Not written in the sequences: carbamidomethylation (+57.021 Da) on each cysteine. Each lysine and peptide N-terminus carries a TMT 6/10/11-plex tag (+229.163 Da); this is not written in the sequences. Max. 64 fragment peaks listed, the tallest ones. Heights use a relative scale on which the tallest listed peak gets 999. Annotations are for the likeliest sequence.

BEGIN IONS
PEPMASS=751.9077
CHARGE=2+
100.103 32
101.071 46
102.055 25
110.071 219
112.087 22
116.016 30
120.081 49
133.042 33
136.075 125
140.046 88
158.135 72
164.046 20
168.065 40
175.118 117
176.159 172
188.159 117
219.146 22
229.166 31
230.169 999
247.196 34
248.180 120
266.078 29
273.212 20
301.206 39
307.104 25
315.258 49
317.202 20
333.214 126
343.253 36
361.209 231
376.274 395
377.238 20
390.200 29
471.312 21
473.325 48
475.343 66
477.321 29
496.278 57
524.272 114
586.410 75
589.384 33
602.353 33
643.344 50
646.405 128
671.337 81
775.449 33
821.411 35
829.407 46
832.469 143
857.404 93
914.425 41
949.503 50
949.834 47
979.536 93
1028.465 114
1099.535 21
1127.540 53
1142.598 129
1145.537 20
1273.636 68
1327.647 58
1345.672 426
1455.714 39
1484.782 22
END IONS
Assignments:
376.27	y1 +K
475.34	y2 +V
589.38	y3 +N
646.41	y4 +G
775.45	y5 +E
832.47	y6 +G
979.54	y7 +F
1142.60	y8 +Y
361.21	b1 +M
524.27	b2 +Y
671.34	b3 +F
857.40	b5 +GE
914.43	b6 +G
1028.47	b7 +N
1127.54	b8 +V
333.21	a1
496.28	a2
643.34	a3
829.41	a5
1099.54	a8
102.06	immonium E
120.08	immonium F
136.08	immonium Y
230.17	cleaved tag
Plausible peptides:
1. MYFGEGNVK [near certain, 99%]
Theoretical neutral mass: 1501.8005 Da; Cleavages seen: 8 of 8; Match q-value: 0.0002; Protein: Serine/threonine-protein kinase TOR (NEMVEDRAFT_v1g162805, A7RU99); Species: Nematostella vectensis; Measured neutral mass: 1501.801 Da; Order not fixed by the main ion series: none

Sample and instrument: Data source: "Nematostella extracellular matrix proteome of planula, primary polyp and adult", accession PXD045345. Organism: Nematostella vectensis. Recorded for this sample: material: decellularized mesoglea (extracellular matrix). Cleaved with trypsin. Acquisition instrument: Q Exactive.